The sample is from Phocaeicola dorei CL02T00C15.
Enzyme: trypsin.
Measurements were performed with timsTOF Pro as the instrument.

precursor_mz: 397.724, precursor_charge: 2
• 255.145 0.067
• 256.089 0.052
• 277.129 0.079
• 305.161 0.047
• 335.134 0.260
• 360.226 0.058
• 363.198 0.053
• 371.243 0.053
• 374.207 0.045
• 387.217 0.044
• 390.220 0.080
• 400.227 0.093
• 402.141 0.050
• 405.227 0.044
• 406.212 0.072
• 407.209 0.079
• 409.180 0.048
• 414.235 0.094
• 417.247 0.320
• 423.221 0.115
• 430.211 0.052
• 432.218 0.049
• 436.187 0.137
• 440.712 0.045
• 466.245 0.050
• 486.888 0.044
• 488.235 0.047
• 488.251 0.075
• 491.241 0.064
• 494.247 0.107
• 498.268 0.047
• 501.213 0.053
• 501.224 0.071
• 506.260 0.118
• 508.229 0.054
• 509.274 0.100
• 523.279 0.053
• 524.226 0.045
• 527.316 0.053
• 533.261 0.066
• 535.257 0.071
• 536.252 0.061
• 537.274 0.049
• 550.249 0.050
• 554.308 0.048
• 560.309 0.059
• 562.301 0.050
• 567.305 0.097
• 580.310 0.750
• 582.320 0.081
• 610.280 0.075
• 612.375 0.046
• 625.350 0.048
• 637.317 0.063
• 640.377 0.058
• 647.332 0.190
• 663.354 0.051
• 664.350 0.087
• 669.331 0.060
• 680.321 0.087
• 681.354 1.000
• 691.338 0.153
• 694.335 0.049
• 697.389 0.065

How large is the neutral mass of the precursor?
793.433 Da, the result of (m/z minus 1.00728) times 2.

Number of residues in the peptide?
Length: 7 residues.

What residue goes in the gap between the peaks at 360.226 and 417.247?
gap=57.021; residue=glycine (G); residue mass=57.021

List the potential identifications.
LTYGNVK 0.95

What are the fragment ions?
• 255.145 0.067 ?
• 256.089 0.052 ?
• 277.129 0.079 ?
• 305.161 0.047 ?
• 335.134 0.260 int YGN
• 360.226 0.058 y3
• 363.198 0.053 ?
• 371.243 0.053 ?
• 374.207 0.045 ?
• 387.217 0.044 ?
• 390.220 0.080 ?
• 400.227 0.093 y4-NH3
• 402.141 0.050 ?
• 405.227 0.044 ?
• 406.212 0.072 ?
• 407.209 0.079 ?
• 409.180 0.048 ?
• 414.235 0.094 ?
• 417.247 0.320 y4
• 423.221 0.115 ?
• 430.211 0.052 ?
• 432.218 0.049 ?
• 436.187 0.137 ?
• 440.712 0.045 ?
• 466.245 0.050 ?
• 486.888 0.044 ?
• 488.235 0.047 ?
• 488.251 0.075 ?
• 491.241 0.064 ?
• 494.247 0.107 ?
• 498.268 0.047 ?
• 501.213 0.053 ?
• 501.224 0.071 ?
• 506.260 0.118 ?
• 508.229 0.054 ?
• 509.274 0.100 ?
• 523.279 0.053 ?
• 524.226 0.045 ?
• 527.316 0.053 ?
• 533.261 0.066 ?
• 535.257 0.071 ?
• 536.252 0.061 ?
• 537.274 0.049 ?
• 550.249 0.050 ?
• 554.308 0.048 ?
• 560.309 0.059 ?
• 562.301 0.050 ?
• 567.305 0.097 ?
• 580.310 0.750 y5
• 582.320 0.081 ?
• 610.280 0.075 ?
• 612.375 0.046 ?
• 625.350 0.048 ?
• 637.317 0.063 ?
• 640.377 0.058 ?
• 647.332 0.190 ?
• 663.354 0.051 y6-H2O
• 664.350 0.087 ?
• 669.331 0.060 ?
• 680.321 0.087 ?
• 681.354 1.000 y6
• 691.338 0.153 ?
• 694.335 0.049 ?
• 697.389 0.065 ?

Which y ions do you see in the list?
y3, y4, y5 and y6.

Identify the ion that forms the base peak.
mz=681.354; ion=y6; description=the last 6 residues (TYGNVK), charge 1+

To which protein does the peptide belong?
Dipeptidyl-peptidase (GKD17_04620, A0A858XJG4), residues 580 to 586 (other genes whose proteins hold it: 5).

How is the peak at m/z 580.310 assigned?
mz=580.310; ion=y5; description=the last 5 residues (YGNVK), charge 1+